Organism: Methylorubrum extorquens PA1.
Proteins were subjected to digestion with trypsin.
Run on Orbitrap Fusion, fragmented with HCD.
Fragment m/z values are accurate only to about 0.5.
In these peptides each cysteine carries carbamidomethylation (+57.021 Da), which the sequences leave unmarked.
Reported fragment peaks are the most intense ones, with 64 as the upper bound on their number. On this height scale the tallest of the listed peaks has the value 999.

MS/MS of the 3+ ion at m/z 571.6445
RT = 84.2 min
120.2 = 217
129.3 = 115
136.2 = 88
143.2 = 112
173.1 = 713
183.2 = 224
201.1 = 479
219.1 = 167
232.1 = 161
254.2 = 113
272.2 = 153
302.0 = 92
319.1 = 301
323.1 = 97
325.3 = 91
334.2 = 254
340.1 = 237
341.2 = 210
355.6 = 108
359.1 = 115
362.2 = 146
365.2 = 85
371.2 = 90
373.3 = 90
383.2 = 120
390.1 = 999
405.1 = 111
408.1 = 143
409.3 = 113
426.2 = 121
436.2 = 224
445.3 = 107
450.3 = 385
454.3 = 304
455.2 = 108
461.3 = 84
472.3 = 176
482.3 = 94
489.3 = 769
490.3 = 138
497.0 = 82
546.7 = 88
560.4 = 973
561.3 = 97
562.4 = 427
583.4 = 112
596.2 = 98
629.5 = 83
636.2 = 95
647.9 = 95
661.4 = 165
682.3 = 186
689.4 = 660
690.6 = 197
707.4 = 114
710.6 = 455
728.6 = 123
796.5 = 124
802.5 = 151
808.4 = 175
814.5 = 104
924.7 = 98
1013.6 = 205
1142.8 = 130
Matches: {"SLASIVEGGPLEAVASGR": "very strong, 99%"}
Molecular formula: C73H125N21O26 | Theoretical neutral mass: 1711.9105 Da | Precursor mass error: +0.7 ppm | Cleavages seen: 13 of 17 | Order taken from the database: S1-L2, V6-E7, G17-R18
Fragment annotation: 232.1 = y2, 319.1 = y3, 390.1 = y4, 489.3 = y5, 560.4 = y6, 689.4 = y7, 802.5 = y8, 450.3 = y9^2, 1013.6 = y11, 201.1 = b2, 272.2 = b3, 359.1 = b4, 472.3 = b5, 814.5 = b9, 254.2 = b3-H2O, 454.3 = b5-H2O, 173.1 = a2, 455.2 = b5-H2O M+1, 490.3 = y5 M+1, 561.3 = y6 M+1, 690.6 = y7 M+1